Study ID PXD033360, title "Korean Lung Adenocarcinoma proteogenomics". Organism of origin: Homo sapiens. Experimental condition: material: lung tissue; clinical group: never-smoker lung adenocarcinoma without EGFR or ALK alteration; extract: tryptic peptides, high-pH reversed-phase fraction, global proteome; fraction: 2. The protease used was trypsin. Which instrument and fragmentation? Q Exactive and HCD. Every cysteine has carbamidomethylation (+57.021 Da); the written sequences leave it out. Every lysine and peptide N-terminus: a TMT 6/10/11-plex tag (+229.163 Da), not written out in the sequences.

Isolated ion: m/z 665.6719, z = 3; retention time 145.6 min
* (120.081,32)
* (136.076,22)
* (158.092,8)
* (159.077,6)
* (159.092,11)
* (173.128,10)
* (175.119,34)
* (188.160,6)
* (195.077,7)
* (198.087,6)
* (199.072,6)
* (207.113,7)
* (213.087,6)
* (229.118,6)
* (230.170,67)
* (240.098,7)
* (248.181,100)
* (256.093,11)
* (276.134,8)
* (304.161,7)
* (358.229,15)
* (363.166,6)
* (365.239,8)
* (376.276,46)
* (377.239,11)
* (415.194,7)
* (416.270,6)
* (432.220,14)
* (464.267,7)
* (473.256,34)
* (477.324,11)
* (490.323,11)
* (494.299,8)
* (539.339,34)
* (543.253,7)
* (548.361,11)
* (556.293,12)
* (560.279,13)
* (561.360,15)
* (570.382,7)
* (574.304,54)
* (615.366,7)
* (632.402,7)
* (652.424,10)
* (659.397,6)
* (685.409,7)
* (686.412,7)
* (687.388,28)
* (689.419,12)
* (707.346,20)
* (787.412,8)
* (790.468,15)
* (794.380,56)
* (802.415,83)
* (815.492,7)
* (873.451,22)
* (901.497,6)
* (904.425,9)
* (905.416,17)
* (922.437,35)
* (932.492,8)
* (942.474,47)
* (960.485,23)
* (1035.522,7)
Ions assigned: y1 +R at 175.119; y2 +E at 304.161; y3 +Q at 432.220; y4 +Q at 560.279; y5 +F at 707.346; y6 +S at 794.380; y7 +Q at 922.437; y8 +L at 1035.522; b1 +Q at 358.229; b2 +D at 473.256; b3 +T at 574.304; b4 +L at 687.388; b5 +D at 802.415; b6 +A at 873.451; b7 +S at 960.485; y1-NH3 at 158.092; y3-NH3 at 415.194; y4-NH3 at 543.253; y7-H2O at 904.425; y7-NH3 at 905.416; b3-H2O at 556.293; b7-H2O at 942.474; a4 at 659.397; a7 at 932.492; internal-AS at 159.077; internal-LD at 229.118; internal-FQ at 276.134; internal-QSF at 363.166; immonium F at 120.081; intact tag at 230.170
Rank 1: QDTLDASLQSFQQER
Certainty: 99%
Mods: only the fixed ones
Formula: C81[13C]4H136N23[15N]O31
Theoretical neutral mass: 1993.9908 Da
Precursor error: +1.5 ppm
Share of listed intensity explained: 60%
Protein match: Spectrin alpha chain, erythrocytic 1 (SPTA1, P02549)
Position in protein: 1970-1984
Taxon: Homo sapiens
Residues the ladder does not order: none